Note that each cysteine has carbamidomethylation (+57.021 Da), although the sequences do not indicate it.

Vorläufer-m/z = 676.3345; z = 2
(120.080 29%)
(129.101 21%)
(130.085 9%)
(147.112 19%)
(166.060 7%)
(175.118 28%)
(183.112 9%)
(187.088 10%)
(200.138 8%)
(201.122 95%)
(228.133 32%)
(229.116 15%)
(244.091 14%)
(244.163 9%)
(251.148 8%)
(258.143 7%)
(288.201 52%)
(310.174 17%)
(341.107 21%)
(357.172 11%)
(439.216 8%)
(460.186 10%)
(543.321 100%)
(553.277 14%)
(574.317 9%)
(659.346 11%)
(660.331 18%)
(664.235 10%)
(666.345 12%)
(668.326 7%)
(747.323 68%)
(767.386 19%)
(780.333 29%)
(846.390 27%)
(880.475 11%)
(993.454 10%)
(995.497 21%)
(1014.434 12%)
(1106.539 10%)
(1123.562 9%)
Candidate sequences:
1. DIQDLTNLEYK - near certain
Modified residues: none | Elemental formula: C59H94N14O22 | Monoisotopic mass: 1350.6667 Da | Error: -9.1 ppm | Bonds covered: 8 of 10 | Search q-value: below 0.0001 | Precursor neutral mass: 1350.654 Da
Fragment assignments: 129.101 (y1-H2O), 130.085 (y1-NH3), 147.112 (y1), 201.122 (a2), 229.116 (b2), 310.174 (y2), 357.172 (b3), 439.216 (y3), 553.277 (y9-H2O²⁺), 666.345 (y5), 668.326 (b6-H2O), 767.386 (y6), 880.475 (y7), 995.497 (y8), 1106.539 (y9-NH3), 1123.562 (y9)

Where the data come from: Cleavage enzyme: trypsin. The mass spectrometer used was Orbitrap Exploris 480, with HCD as the fragmentation method.